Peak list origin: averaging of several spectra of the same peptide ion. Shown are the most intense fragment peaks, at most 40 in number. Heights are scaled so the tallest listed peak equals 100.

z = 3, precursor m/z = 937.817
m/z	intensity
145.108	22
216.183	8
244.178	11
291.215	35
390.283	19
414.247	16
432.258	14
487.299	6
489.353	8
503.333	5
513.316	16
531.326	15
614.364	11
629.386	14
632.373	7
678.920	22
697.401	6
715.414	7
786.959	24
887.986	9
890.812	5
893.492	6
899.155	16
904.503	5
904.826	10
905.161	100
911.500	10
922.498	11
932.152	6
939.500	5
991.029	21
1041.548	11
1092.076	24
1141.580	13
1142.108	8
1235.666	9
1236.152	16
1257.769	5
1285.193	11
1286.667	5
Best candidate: [iTRAQ4plex]-VSTVTTHS[Phospho]SDSEVPSRVTEVVVK[iTRAQ4plex]
Estimated probability: 80%
Not ruled out: [iTRAQ4plex]-VSTVTTHSS[Phospho]DSEVPSRVTEVVVK[iTRAQ4plex], 10%; [iTRAQ4plex]-VSTVTT[Phospho]HSSDSEVPSRVTEVVVK[iTRAQ4plex], 5%
Localization is not certain.
Taxon: Mus musculus
Matched peaks for the first candidate: y1 (291.215) | y2 (390.283) | y3 (489.353) | y10 (1257.769) | y10 2+ (629.386) | y11 2+ (678.920) | y13 2+ (786.959) | y15 2+ (887.986) | b1 (244.178) | b3 (432.258) | b4 (531.326) | b5 (632.373) | y16-H3PO4 2+ (922.498) | y17-H3PO4 2+ (991.029) | y18-H3PO4 2+ (1041.548) | y19-H3PO4 2+ (1092.076) | b3-H2O (414.247) | b4-H2O (513.316) | b5-H2O (614.364) | b6-H2O (715.414) | b8-H3PO4 (939.500) | a1 (216.183) | a4 (503.333) | parent-H3PO4 3+ (905.161) | cleaved tag (145.108)

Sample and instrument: The analysed material came from Mus musculus. For these spectra the fragmentation method was HCD.